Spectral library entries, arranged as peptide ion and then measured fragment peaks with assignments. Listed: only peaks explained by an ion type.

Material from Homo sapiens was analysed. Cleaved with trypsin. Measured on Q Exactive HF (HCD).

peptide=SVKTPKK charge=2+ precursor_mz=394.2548
[60.045, 2] <a1+>
[70.066, 11] <Imm-P>
[72.082, 30] <Imm-V>
[84.082, 70] <Imm-K-NH3>
[101.108, 6] <Imm-K>
[129.103, 100] <y1-H2O+>
[130.087, 12] <y1-NH3+>
[147.113, 24] <y1+>
[159.113, 46] <a2+>
[187.108, 10] <b2+>
[275.209, 3] <y2+>
[292.203, 2] <y5-H2O++>
[292.696, 2] <y5-NH3++>
[301.206, 7] <y5++>
[309.195, 2] <internal KTP-H2O>
[315.206, 2] <b3+>
[327.203, 8] <internal KTP>
[350.742, 2] <y6++>
[354.254, 2] <y3-H2O+>
[372.261, 13] <y3+>
[385.252, 9] <prec-H2O++>
[398.241, 3] <b4-H2O+>
[416.253, 7] <b4+>
[455.299, 5] <y4-H2O+>
[473.310, 9] <y4+>
[583.394, 4] <y5-H2O+>
[601.406, 10] <y5+>
Posterior probability: 99%

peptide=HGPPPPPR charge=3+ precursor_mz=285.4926
[70.066, 100] <Imm-P>
[110.072, 41] <Imm-H>
[112.088, 2] <Imm-R-NH3>
[158.093, 2] <y1-NH3+>
[175.120, 22] <y1+>
[195.086, 4] <b2+>
[255.145, 3] <y2-NH3+>
[272.172, 12] <y2+>
[274.131, 2] <b3-H2O+>
[292.141, 16] <b3+>
[351.213, 3] <y3-H2O+>
[352.196, 3] <y3-NH3+>
[361.201, 2] <a4+>
[369.225, 30] <y3+>
[389.195, 18] <b4+>
[466.278, 8] <y4+>
Posterior probability: 99%

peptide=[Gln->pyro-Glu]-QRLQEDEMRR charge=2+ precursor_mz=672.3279
[112.087, 3] <Imm-R-NH3>
[157.109, 5] <y1-H2O+>
[158.092, 2] <y1-NH3+>
[175.119, 65] <y1+>
[240.145, 2] <a2+>
[242.150, 1] <internal LQ>
[268.141, 7] <b2+>
[381.223, 1] <b3+>
[462.259, 4] <y3+>
[509.284, 1] <b4+>
[573.286, 2] <y4-H2O+>
[574.275, 2] <y4-NH3+>
[585.275, 8] <b9++>
[591.302, 10] <y4+>
[610.335, 1] <a5+>
[638.325, 6] <b5+>
[663.324, 77] <prec-H2O++>
[663.819, 100] <prec-NH3++>
[689.298, 3] <y5-NH3+>
[706.322, 3] <y5+>
[753.353, 24] <b6+>
[882.398, 7] <b7+>
[1013.431, 2] <b8+>
[1058.510, 2] <y8-H2O+>
[1076.513, 1] <y8+>
[1151.527, 4] <b9-H2O+>
[1169.539, 18] <b9+>
Posterior probability: 99%